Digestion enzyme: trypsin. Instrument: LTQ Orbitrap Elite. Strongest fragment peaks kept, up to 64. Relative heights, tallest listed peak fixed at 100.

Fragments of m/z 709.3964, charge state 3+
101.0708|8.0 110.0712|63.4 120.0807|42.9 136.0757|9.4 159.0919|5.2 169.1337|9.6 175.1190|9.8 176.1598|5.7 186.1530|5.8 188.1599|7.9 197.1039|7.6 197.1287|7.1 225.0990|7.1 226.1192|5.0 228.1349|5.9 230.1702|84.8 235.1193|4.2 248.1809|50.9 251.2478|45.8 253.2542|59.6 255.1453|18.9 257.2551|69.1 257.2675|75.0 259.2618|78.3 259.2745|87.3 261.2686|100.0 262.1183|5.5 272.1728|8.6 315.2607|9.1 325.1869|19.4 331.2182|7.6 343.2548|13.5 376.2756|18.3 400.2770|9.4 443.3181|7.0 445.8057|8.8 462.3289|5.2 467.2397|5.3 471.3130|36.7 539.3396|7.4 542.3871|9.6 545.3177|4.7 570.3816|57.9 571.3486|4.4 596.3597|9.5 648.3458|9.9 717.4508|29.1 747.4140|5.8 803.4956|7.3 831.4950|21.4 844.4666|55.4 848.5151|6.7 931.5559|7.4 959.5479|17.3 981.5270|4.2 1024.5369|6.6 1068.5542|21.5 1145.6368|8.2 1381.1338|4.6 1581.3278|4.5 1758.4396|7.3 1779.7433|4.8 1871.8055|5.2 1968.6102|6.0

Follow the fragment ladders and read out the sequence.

Taking the precursor at m/z 709.3964 with its charge of 3+, we get a neutral mass of 2125.167 Da.

y-ion series, C-terminus onward, starting at 19.018 (water plus a proton):
y1 175.1190: +156.1012 = R
y2 272.1728: +97.0538 = P
y 648.3458: +376.1730 = a stretch that the mass alone does not identify
y 747.4140: +99.0682 = V
y 844.4666: +97.0526 = P
y 981.5270: +137.0604 = H
y 1068.5542: +87.0272 = S
Between the last y ion and the whole peptide (MH+): 1057.62 = a stretch that the mass alone does not identify

b series, read from the N-terminus, starting from a proton (1.007):
b1 343.2548: +342.2475 = L/I with the terminal +229.16
b2 400.2770: +57.0222 = G
b3 471.3130: +71.0360 = A
b4 570.3816: +99.0686 = V
b5 717.4508: +147.0692 = F
b6 831.4950: +114.0442 = N
b7 959.5479: +128.0529 = Q

From b 959.5479, y 1068.5542 and the neutral mass: 99.08 = V

Reading, N- to C-terminus: (tmt)-LGAVFNQVSHPV[376.1730]PR (unresolved stretches are given as masses). Read L as L or I.

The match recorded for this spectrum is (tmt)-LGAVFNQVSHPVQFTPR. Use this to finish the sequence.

- QFT: calculated 376.175, observed 376.1730
Whole peptide: calculated 2125.164 Da, measured 2125.167.

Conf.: 99%
Assignments: 101.0708 (imm Q), 110.0712 (imm H), 120.0807 (imm F), 175.1190 (y1), 228.1349 (internal-GAV), 230.1702 (tag ion), 255.1453 (y2-NH3), 272.1728 (y2), 315.2607 (a1), 325.1869 (internal-PVQ), 343.2548 (b1), 400.2770 (b2), 443.3181 (a3), 471.3130 (b3), 542.3871 (a4), 570.3816 (b4), 648.3458 (y5), 717.4508 (b5), 747.4140 (y6), 803.4956 (a6), 831.4950 (b6), 844.4666 (y7), 931.5559 (a7), 959.5479 (b7), 981.5270 (y8), 1068.5542 (y9)